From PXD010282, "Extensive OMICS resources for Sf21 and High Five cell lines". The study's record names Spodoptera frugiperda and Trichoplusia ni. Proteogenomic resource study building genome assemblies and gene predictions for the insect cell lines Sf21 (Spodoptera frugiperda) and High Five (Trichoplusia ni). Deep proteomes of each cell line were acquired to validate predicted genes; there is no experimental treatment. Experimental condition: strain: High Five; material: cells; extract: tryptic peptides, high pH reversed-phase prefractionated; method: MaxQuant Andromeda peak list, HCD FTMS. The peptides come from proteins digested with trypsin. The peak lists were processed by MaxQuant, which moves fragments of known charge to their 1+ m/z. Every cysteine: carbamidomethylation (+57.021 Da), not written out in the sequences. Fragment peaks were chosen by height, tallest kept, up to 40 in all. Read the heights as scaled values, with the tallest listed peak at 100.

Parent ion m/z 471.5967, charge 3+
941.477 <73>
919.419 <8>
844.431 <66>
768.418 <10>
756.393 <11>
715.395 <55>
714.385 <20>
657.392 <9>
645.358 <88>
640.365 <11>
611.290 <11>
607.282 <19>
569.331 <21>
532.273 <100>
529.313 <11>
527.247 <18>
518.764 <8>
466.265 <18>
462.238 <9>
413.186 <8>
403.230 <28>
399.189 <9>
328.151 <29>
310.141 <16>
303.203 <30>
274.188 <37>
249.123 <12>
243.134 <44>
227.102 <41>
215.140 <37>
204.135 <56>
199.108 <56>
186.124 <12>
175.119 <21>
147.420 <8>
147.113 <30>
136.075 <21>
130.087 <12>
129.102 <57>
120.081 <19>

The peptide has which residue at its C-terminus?
R (arginine).

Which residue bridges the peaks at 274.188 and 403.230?
Gap: 129.042 | Match: glutamate (E) | Residue mass: 129.043

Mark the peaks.
175.119 y1 +R
274.188 y2 +V
403.230 y3 +E
532.273 y4 +E
645.358 y5 +I
569.331 b5
640.365 b6 +A
768.418 b7 +Q
756.393 y6-NH3
310.141 int(PTE-H2O)
328.151 int(PTE)
399.189 int(PTEA)
527.247 int(PTEAQ)

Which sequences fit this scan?
#1 KLPTEAQIEEVR (99%)

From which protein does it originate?
Rabenosyn-5 (LOC118266964, A0A9R0D148, Spodoptera frugiperda), residues 337 to 348; it is shared, with other genes numbering 2.

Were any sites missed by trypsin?
1; cleavage was missed after K1.

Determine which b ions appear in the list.
b5, b6 and b7.